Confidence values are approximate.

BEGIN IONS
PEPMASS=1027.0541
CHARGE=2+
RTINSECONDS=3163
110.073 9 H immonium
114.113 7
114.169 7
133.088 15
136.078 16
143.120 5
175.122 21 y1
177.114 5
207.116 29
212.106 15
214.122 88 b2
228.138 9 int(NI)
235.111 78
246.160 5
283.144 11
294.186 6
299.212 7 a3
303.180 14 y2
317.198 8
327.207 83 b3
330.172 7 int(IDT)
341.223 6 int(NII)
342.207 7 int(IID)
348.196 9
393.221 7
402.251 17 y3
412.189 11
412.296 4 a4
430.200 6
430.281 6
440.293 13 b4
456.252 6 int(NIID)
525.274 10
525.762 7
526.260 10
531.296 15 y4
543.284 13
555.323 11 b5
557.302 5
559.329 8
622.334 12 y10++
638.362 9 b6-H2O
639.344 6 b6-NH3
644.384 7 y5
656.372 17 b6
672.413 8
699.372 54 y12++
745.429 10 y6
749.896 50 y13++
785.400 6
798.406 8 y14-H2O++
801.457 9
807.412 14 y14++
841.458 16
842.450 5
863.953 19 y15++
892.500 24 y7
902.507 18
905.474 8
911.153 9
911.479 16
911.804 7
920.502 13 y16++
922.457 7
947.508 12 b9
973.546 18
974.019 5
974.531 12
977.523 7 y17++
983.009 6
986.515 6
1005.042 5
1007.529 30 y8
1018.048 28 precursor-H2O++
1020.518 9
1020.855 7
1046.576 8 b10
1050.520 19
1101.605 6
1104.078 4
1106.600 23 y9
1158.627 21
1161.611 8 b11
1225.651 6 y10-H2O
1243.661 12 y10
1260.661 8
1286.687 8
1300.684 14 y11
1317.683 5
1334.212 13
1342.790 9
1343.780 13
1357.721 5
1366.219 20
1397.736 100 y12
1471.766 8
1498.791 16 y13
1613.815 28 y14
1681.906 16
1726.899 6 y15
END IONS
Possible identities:
1) VNIIDTPGHVDFTIEVQR: 99%
Mods: none; Formula: C91H145N25O29; Theoretical neutral mass: 2052.0640 Da; Intensity explained: 58%; Cleavages seen: 17 of 17; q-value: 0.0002; Precursor neutral mass: 2052.094 Da; Order taken from the database: none

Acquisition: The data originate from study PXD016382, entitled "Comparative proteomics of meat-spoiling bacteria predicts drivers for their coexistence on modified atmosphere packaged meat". Conditions of this sample: material: bacterial cells; medium: meat simulation medium; time: exponential growth phase. The proteins had been digested by trypsin. Instrument: Q Exactive HF-X; fragmentation: HCD.